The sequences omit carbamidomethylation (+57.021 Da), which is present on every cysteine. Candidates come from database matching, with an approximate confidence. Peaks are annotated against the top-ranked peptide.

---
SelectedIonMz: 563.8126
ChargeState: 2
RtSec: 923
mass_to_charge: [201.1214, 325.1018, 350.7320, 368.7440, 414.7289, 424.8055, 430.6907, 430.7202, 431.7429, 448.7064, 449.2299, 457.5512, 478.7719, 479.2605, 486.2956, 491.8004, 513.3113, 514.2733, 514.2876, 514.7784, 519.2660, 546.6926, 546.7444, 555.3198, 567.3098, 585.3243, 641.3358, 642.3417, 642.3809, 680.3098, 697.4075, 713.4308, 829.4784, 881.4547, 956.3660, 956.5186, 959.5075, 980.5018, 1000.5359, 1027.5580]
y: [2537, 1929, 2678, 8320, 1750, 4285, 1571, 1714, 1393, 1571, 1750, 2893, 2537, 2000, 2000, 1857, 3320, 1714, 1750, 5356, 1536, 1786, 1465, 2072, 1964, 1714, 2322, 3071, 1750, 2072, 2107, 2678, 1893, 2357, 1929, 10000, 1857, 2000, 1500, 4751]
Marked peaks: y7(2+) 414.7289, y4 486.2956, y10(2+) 514.2733, b7 641.3358, y5 642.3809, y6 713.4308, y9 956.5186, b10 980.5018, y10 1027.5580
ID: VAGADARPIEK (prob. 0.99)
Theoretical neutral mass: 1125.6142 Da | Error: -3.2 ppm | Matched intensity: 28% | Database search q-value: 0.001 | Protein match: FeaR-family transcriptional regulator (CCNA_00750, A0A0H3C670) | Species: Caulobacter vibrioides | Precursor neutral mass: 1125.611 Da

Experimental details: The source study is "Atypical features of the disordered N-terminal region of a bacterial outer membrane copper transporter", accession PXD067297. The sample was obtained from Caulobacter vibrioides NA1000. Experimental condition: strain: NA1000; medium: PYE. The enzyme used for digestion was trypsin. Source instrument: timsTOF Pro.